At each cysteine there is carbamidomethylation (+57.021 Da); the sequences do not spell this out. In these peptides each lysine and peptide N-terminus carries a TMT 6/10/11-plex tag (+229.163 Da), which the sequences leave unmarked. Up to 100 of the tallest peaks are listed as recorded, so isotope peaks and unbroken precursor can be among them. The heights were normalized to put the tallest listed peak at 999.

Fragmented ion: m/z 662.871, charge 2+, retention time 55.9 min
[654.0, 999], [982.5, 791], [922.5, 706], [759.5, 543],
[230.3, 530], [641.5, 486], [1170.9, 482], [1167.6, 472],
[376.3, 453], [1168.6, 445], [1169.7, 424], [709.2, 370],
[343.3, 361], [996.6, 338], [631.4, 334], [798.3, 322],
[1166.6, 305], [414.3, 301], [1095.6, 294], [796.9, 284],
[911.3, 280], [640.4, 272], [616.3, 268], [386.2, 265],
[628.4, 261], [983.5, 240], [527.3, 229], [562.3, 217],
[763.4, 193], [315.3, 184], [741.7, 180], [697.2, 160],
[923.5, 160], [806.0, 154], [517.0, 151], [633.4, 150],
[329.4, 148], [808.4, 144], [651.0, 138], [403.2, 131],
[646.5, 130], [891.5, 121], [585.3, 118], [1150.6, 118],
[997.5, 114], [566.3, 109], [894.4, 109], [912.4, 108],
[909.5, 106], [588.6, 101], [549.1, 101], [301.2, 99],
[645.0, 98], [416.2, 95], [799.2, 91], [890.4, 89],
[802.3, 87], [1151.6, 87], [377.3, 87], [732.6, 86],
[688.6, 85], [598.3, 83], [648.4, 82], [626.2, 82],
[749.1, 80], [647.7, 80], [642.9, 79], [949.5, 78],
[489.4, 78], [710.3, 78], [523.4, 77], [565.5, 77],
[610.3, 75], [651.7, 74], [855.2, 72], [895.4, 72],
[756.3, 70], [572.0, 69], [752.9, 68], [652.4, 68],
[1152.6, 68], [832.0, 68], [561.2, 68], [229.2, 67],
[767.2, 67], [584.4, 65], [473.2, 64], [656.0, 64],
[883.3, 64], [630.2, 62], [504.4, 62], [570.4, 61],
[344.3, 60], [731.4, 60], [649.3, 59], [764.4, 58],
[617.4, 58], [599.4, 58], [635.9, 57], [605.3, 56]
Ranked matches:
1) IALTMYPMR (0.99)
Calculated mass: 1323.7246 Da
Explained intensity: 37%
Bond coverage: 7 of 8
From protein: Eukaryotic translation initiation factor 3 subunit L (EIF3L, Q9Y262)
Location: 373-381
Observed mass: 1323.727 Da
Residues the ladder does not order: P7-M8
Ions assigned:
- 403.2: y3+
- 566.3: y4+
- 697.2: y5+
- 798.3: y6+
- 911.3: y7+
- 982.5: y8+
- 343.3: b1+
- 414.3: b2+
- 527.3: b3+
- 628.4: b4+
- 759.5: b5+
- 922.5: b6+
- 1150.6: b8+
- 894.4: y7-NH3+
- 610.3: b4-H2O+
- 315.3: a1+
- 386.2: y3-NH3+ or a2+
- 654.0: parent-H2O++
- 799.2: y6+ isotope
- 895.4: y7-NH3+ isotope
- 912.4: y7+ isotope
- 923.5: b6+ isotope
- 983.5: y8+ isotope
- 1151.6: b8+ isotope

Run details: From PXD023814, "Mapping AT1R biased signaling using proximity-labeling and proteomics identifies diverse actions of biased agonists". This one is from Homo sapiens. Sample details: material: cells (streptavidin-enriched proximity-labeled proteins); genotype: doxycycline-inducible AT1R-APEX overexpression; extract: biotin-streptavidin enrichment; method: TMT multiplexed labeling, Orbitrap. Protease used: trypsin. Fragmentation type: CID. Fragment tolerance: 0.5 m/z.